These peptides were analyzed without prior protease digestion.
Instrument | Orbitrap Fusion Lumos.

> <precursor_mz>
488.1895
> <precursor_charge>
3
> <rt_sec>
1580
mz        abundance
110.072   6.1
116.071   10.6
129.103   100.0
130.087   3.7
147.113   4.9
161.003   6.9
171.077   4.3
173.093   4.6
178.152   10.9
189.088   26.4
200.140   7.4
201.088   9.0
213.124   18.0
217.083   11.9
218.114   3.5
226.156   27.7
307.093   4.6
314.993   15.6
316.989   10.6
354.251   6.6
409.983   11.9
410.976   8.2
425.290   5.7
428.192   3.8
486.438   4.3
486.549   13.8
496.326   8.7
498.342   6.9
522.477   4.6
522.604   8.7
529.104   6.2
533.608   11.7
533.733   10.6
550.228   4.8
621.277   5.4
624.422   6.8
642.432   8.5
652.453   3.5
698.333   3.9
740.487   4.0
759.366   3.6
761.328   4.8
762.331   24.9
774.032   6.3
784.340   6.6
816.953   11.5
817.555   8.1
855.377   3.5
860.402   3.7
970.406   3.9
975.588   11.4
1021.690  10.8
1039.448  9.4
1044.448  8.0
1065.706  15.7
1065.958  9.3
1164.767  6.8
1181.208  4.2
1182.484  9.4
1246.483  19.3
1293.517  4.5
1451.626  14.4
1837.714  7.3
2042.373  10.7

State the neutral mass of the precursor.
1461.547 Da, where the mass equals 3 times (m/z − 1.00728).

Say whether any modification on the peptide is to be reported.
Yes, the peptide bears oxidation on M3.

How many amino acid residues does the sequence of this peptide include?
12 amino acid residues.

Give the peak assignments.
y2 +QA at 218.11, y5 +HEH at 621.28, y6 +Y at 784.34, y7 +A at 855.38, y7(2+) at 428.19, y8 +D at 970.41, y9(2+) +E at 550.23, y10 +M[Oxidation] at 1246.48, b2 +SE at 217.08, y2-NH3 at 201.09, y10-CH4SO at 1182.48, a2 at 189.09, imm(H) at 110.07

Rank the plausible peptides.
{"SEM[Oxidation]EDAYHEHQA": "99%"}

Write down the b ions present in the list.
b2.

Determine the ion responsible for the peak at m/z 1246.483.
m/z 1246.483 is identified as y10, representing the last 10 residues (MEDAYHEHQA), charge 1+.

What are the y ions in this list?
y2, y5, y6, y7, y8, y9 and y10.

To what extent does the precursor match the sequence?
The mass error is 0.0 ppm, as the calculated m/z is 488.1895.